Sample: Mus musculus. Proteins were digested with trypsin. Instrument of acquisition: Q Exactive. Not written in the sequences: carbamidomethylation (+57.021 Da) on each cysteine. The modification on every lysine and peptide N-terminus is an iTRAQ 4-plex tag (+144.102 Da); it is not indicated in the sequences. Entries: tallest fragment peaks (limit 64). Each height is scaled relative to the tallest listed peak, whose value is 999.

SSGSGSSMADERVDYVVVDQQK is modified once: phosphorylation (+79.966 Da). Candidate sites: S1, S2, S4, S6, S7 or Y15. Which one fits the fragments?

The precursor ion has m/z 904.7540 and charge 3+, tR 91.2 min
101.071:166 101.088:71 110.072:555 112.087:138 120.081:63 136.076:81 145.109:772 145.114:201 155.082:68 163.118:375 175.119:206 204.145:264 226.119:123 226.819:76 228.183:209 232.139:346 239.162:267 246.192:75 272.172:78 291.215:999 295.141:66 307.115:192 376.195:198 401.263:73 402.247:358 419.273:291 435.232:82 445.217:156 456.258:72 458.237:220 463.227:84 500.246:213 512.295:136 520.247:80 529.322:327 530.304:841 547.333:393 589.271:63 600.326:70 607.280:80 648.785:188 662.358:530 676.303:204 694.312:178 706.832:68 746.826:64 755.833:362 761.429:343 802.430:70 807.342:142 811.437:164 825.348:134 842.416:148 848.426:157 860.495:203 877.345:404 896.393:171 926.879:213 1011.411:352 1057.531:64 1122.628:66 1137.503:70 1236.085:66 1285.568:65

The observation of b12(2+) at 648.785, b14(2+) at 755.833 and b10 at 1011.411 is consistent with Y15 and inconsistent with S7. A fit to b12(2+) at 648.785, b14(2+) at 755.833 and b10 at 1011.411 is obtained with Y15 and not with S6. Looking at b12(2+) at 648.785, b14(2+) at 755.833 and b10 at 1011.411, the match is with Y15, not with S4. The peptide is SSGSGSSMADERVDY[+79.9663]VVVDQQK, with the modification on Y15.

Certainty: 0.99
Assigned peaks:
immonium Q 101.071
immonium R-NH3 112.087
immonium Y 136.076
whole tag 145.109
a1 204.145
b1 232.139
y1 291.215
b3 376.195
y2-H2O 401.263
y2-NH3 402.247
y2 419.273
a4 435.232
b4-H2O 445.217
b4 463.227
DERV internal 500.246
b5 520.247
y3-H2O 529.322
y3-NH3 530.304
y3 547.333
b6-H2O 589.271
b6 607.280
b12(2+) 648.785
y4 662.358
b7-H2O 676.303
b7 694.312
b14-H2O(2+) 746.826
b14(2+) 755.833
y5 761.429
b8-H2O 807.342
b8 825.348
y12-H2O(2+) 842.416
y6 860.495
b15(2+) 877.345
b9 896.393
b16(2+) 926.879
b10 1011.411